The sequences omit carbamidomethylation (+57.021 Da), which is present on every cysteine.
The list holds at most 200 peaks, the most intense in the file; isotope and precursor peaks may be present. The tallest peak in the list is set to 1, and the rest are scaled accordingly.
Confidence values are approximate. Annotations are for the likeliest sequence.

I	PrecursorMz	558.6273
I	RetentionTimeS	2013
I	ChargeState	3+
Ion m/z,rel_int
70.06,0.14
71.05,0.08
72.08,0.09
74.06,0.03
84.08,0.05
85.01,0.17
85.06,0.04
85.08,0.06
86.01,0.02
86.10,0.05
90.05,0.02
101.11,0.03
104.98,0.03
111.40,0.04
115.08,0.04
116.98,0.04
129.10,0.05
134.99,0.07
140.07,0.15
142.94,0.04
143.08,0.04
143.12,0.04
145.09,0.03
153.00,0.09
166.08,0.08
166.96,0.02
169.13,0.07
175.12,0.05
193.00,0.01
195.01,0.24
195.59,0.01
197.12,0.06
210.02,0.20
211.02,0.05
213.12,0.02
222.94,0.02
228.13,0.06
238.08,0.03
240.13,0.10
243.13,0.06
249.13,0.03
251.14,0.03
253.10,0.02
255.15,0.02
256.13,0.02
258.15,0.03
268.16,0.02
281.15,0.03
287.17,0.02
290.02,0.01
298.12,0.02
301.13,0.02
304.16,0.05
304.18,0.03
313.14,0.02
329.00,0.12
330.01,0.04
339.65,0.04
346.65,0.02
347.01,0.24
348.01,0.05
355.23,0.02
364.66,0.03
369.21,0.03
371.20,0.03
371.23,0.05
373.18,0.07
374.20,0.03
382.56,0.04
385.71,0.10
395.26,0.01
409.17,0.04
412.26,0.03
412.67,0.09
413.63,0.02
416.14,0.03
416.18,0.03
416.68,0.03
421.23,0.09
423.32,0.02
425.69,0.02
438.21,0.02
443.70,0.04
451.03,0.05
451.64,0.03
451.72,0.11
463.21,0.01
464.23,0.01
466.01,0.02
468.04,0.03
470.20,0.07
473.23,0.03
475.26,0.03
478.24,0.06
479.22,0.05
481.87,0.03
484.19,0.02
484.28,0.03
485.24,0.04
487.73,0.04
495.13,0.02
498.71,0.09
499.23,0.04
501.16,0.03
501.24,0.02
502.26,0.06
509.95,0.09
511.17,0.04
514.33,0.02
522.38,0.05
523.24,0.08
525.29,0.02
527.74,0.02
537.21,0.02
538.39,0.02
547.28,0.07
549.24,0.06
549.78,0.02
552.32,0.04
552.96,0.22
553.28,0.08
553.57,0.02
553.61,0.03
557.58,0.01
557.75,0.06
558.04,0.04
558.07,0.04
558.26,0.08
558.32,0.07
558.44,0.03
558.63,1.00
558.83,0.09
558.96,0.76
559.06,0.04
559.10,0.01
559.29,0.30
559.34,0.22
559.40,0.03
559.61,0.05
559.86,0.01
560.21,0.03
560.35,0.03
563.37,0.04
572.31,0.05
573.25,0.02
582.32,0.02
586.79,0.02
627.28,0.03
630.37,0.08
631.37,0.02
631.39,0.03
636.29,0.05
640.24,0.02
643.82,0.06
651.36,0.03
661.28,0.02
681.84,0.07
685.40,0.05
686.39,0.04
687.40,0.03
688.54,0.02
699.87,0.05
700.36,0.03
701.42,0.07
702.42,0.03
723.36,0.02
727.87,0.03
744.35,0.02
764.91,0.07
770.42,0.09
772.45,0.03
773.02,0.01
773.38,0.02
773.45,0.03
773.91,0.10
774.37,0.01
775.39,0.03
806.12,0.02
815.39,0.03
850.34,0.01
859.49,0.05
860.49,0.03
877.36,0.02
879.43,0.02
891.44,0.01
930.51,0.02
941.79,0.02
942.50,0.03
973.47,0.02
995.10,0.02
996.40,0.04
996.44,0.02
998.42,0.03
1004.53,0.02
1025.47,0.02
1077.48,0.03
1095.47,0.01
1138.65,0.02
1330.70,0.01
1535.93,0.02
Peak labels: 74.06 y1^2+ | 84.08 immonium K-NH3 | 86.10 immonium L/I | 101.11 a1 | 129.10 y1-H2O | 240.13 b2-H2O | 258.15 b2 | 371.23 y3-H2O | 451.72 b8^2+ | 473.23 a4 | 501.24 b4 | 552.96 precursor-NH3^3+ | 558.63 precursor^3+ | 558.96 precursor^3+ isotope | 586.79 b12^2+ | 630.37 y6 | 699.87 b14^2+ | 701.42 y7 | 702.42 y7 isotope | 744.35 b6 | 772.45 y8 | 773.38 y15^2+ | 815.39 b7 | 859.49 y9 | 860.49 y9 isotope | 930.51 y10 | 973.47 b9
Leading candidate: KEENKDASAAAGLLEK
Est. probability: 90%
Precursor mass error: -1.9 ppm
Explained intensity: 27%
Backbone bonds with an ion: 11 of 15
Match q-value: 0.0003
From protein: Ran-binding protein 1-b-like protein (L484_007590, W9RUR3)
Observed mass: 1672.860 Da

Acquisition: Source organism: Morus alba. Sample conditions: material: suspension culture cells; extract: total protein, phenol extraction, tryptic digest. The digestion used trypsin. Data were collected with CID fragmentation on 6550 iFunnel Q-TOF LC/MS.